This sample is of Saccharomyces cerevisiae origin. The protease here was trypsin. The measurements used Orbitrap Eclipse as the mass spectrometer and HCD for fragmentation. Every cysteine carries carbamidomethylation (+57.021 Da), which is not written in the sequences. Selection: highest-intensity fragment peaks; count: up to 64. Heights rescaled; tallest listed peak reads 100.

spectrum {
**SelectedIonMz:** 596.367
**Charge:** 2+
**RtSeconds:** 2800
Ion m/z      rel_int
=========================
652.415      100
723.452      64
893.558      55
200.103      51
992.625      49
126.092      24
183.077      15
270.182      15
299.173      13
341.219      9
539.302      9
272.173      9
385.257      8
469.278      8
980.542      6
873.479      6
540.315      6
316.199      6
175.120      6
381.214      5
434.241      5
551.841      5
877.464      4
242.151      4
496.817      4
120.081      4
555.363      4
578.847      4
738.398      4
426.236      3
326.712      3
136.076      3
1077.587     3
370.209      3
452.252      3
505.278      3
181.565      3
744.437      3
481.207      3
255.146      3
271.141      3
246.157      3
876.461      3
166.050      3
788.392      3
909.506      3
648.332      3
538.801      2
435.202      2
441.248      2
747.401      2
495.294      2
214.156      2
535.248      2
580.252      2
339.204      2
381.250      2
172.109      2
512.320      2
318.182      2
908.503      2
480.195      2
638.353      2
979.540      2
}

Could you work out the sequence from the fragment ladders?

Precursor m/z = 596.367, charge = 2+, neutral mass = 1190.719 Da.

y series from the C-terminal end, starting value H2O + H+ (19.018):
y1 175.120: +156.102 = R
y2 272.173: +97.053 = P
y3 385.257: +113.084 = L/I
y5 555.363: +170.106 = a mass that would fit A + V, or G + L/I
y6 652.415: +97.052 = P
y7 723.452: +71.037 = A
y? 893.558: +170.106 = a mass that would fit A + V, or G + L/I
y? 992.625: +99.067 = V
From: last y ion; to: whole peptide (MH+); difference: 199.10 = a mass that would fit A + Q

b series (read from the N-terminus; start 1.007, a proton):
b2 200.103: +199.096 = a mass that would fit A + Q
b3 299.173: +99.070 = V
b? 469.278: +170.105 = a mass that would fit A + V, or G + L/I
b? 540.315: +71.037 = A

Putting the steps together: {199.096}V{170.105}AP{170.106}LPR. This is not a full sequence. L is written for L/I.

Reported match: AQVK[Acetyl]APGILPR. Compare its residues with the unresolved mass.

199.096: AQ, 199.096 by calculation
170.105: K[Acetyl], 170.106 by calculation
170.106: GI, 170.106 by calculation
Calculated mass 1190.714 Da; observed 1190.719 Da.

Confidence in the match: 0.99
Labelled peaks: imm. K(ac)-17 (126.092); a_2 (172.109); y_1 (175.120); b_2-17 (183.077); b_2 (200.103); int(K[Acetyl]A-28) (214.156); int(K[Acetyl]A) (242.151); y_2-17 (255.146); int(VK[Acetyl]) (270.182); y_2 (272.173); b_3 (299.173); y_6^2 (326.712); int(K[Acetyl]AP) (339.204); int(VK[Acetyl]A) (341.219); int(PGIL) (381.250); y_3 (385.257); b_4-17 (452.252); b_4 (469.278); y_9^2 (496.817); a_5 (512.320); b_5 (540.315); y_5 (555.363); y_6 (652.415); y_7 (723.452); y_8 (893.558); y_9 (992.625)